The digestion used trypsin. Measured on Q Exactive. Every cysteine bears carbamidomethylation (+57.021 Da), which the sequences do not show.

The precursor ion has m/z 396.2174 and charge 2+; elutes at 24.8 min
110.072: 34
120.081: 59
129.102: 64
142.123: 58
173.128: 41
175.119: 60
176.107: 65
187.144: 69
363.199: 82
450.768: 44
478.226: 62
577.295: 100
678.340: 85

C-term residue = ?
Residue: arginine (R).

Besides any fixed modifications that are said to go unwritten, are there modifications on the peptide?
No, none.

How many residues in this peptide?
7 residues long.

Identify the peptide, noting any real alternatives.
1. LTVDSTR, 99%

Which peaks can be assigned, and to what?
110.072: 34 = ?
120.081: 59 = ?
129.102: 64 = ?
142.123: 58 = ?
173.128: 41 = ?
175.119: 60 = y1
176.107: 65 = ?
187.144: 69 = a2
363.199: 82 = y3
450.768: 44 = ?
478.226: 62 = y4
577.295: 100 = y5
678.340: 85 = y6

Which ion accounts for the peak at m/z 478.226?
The m/z 478.226 peak is y4, meaning the last 4 residues (DSTR), charge 1+.

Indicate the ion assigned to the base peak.
m/z 577.295: y5, the last 5 residues (VDSTR), charge 1+.

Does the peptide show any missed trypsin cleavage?
Zero missed sites.